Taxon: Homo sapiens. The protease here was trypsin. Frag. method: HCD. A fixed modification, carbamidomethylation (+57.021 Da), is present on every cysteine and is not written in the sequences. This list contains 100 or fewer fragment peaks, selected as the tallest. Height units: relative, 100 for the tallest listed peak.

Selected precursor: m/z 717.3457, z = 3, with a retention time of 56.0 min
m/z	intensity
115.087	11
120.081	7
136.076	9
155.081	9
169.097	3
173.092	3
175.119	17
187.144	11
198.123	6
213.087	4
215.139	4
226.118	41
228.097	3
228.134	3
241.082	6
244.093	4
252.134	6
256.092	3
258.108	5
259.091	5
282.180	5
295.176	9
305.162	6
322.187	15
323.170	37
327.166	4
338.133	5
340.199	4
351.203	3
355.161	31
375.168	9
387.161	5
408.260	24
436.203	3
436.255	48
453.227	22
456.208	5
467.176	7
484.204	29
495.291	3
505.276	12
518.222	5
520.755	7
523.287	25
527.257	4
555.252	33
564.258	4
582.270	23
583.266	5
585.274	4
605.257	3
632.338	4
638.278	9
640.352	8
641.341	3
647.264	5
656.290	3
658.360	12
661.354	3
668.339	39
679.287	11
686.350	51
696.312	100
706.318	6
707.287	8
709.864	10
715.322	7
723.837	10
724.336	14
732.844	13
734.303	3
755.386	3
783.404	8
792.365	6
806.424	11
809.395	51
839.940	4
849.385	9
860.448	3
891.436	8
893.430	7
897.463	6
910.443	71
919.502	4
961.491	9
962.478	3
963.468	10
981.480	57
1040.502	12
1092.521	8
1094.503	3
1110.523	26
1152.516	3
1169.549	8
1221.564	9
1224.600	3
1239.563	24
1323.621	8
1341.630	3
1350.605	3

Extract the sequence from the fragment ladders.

Charge 3+ and m/z 717.3457 put the neutral mass of the precursor at 2149.015 Da.

For the y series, read from the C-terminus and start from water plus a proton (19.018):
y1 175.119: +156.101 = R
y2 322.187: +147.068 = F
y3 453.227: +131.040 = M
y4 582.270: +129.043 = E
y5 696.312: +114.042 = N
y6 809.395: +113.083 = L/I
y7 910.443: +101.048 = T
y8 981.480: +71.037 = A
y9 1110.523: +129.043 = E
y10 1239.563: +129.040 = E
End of the y ladder to MH+: 910.46 = unidentified residues

b ions read from the N-terminal end; the starting point is a proton (1.007):
b2 155.081: +154.074 = a gap that fits G + P (order open)
b3 252.134: +97.053 = P
b4 323.170: +71.036 = A
b5 436.255: +113.085 = L/I
b6 523.287: +87.032 = S
b7 686.350: +163.063 = Y
b8 783.404: +97.054 = P
b10 1040.502: +257.098 = a gap that fits A + W, or C(+57.02) + P, or E + Q (order open)
b11 1169.549: +129.047 = E
b13 1341.630: +172.081 = a gap that fits A + T (order open)

Given the precursor mass, the b ion at 783.404 and the y ion at 1239.563 break bonds that are 128.06 apart: Q

Partial sequence: (154.074 Da)PALSYPQEEATLNEMFR. Each L may be isoleucine.

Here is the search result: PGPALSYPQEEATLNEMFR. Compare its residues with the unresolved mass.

154.074 = PG (calculated 154.074)
The whole peptide comes to 2149.015 Da, against 2149.015 measured.

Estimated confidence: 0.99
Peaks accounted for: 120.081 (F immonium); 136.076 (Y immonium); 155.081 (b2); 169.097 (internal-PA); 173.092 (internal-AT); 175.119 (y1); 187.144 (internal-TL-28); 198.123 (internal-PQ-28); 215.139 (internal-TL); 226.118 (internal-PQ); 228.134 (internal-LN); 241.082 (internal-EE-18); 244.093 (internal-NE); 252.134 (b3); 258.108 (internal-QE); 259.091 (internal-EE); 282.180 (internal-PAL); 295.176 (a4); 305.162 (b4-18); 322.187 (y2); 323.170 (b4); 355.161 (internal-PQE); 408.260 (a5); 436.203 (y3-17); 436.255 (b5); 453.227 (y3); 484.204 (internal-PQEE); 495.291 (a6); 505.276 (b6-18); 518.222 (internal-YPQE); 523.287 (b6); 564.258 (y4-18); 582.270 (y4); 656.290 (internal-PQEEAT); 668.339 (b7-18); 679.287 (y5-17); 686.350 (b7); 696.312 (y5); 723.837 (y12-18^2); 724.336 (y12-18^2 iso1); 732.844 (y12^2); 783.404 (b8); 792.365 (y6-17); 809.395 (y6); 910.443 (y7); 963.468 (y8-18); 981.480 (y8); 1040.502 (b10); 1092.521 (y9-18); 1110.523 (y9); 1152.516 (b11-17); 1169.549 (b11); 1221.564 (y10-18); 1239.563 (y10); 1323.621 (b13-18); 1341.630 (b13); 1350.605 (y11-17)